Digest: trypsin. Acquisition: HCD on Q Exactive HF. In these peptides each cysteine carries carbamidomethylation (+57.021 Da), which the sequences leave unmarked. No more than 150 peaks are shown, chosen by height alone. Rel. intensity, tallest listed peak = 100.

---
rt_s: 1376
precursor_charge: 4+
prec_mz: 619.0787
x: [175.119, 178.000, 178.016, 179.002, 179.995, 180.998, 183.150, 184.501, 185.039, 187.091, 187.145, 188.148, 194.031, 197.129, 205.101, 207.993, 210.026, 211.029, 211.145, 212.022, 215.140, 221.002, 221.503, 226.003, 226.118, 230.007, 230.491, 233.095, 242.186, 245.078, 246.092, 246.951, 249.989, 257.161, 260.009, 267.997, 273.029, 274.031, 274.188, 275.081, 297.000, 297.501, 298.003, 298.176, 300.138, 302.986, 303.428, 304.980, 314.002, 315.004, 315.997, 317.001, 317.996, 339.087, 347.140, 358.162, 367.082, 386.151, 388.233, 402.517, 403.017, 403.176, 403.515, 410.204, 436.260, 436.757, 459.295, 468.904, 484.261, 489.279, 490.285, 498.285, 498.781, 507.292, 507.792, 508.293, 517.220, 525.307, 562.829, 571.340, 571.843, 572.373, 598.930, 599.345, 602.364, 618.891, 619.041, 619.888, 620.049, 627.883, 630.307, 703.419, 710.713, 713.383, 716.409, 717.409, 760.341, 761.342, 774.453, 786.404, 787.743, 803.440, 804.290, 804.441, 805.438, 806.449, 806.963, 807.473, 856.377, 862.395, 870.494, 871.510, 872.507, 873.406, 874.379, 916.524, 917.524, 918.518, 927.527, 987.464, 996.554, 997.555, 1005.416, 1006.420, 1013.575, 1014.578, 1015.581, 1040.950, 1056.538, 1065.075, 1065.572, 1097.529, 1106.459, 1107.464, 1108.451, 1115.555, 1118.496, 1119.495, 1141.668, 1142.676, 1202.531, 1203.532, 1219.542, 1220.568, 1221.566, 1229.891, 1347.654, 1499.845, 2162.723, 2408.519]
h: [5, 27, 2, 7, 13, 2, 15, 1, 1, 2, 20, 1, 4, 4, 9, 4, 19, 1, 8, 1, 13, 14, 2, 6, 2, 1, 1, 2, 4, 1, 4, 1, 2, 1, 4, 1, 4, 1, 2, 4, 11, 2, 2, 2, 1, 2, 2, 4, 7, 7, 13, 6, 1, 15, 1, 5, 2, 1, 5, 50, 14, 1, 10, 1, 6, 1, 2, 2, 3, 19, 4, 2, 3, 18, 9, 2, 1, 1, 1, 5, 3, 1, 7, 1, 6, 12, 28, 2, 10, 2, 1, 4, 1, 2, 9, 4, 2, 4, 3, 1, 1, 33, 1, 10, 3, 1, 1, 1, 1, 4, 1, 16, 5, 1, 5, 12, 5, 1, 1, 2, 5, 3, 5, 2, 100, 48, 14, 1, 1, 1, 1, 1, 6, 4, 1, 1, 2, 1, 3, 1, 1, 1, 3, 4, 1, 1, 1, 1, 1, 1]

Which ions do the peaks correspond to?
175.119 y1
274.188 y2
388.233 y3
489.279 y4
602.364 y5
716.409 y6
803.440 y7
916.524 y8
1013.575 y9
507.292 y9^2
1141.668 y10
571.340 y10^2
627.883 y11^2
927.527 y16^2
215.140 b2
862.395 b7
1219.542 b10
257.161 y2-NH3
996.554 y9-NH3
498.285 y9-H2O^2
498.781 y9-NH3^2
562.829 y10-NH3^2
197.129 b2-H2O
1202.531 b10-NH3
187.145 a2
183.150 internal PL-CO
205.101 internal TM-CO
211.145 internal PL
233.095 internal TM
242.186 internal KI
245.078 internal ED
246.092 internal MN
275.081 internal NC
298.176 internal PLS
347.140 internal TMN
358.162 internal IED
403.176 internal CNK
517.220 internal NCNK
525.307 internal PLSNL
188.148 a2 isotope
490.285 y4 isotope
507.792 y9^2 isotope
508.293 y9^2 2nd isotope
571.843 y10^2 isotope
717.409 y6 isotope
804.441 y7 isotope
805.438 y7 2nd isotope
917.524 y8 isotope
997.555 y9-NH3 isotope
1014.578 y9 isotope
1015.581 y9 2nd isotope
1142.676 y10 isotope
1203.532 b10-NH3 isotope

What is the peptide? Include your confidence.
ITMNCNKIEDLKPLSNLTNVR [99%]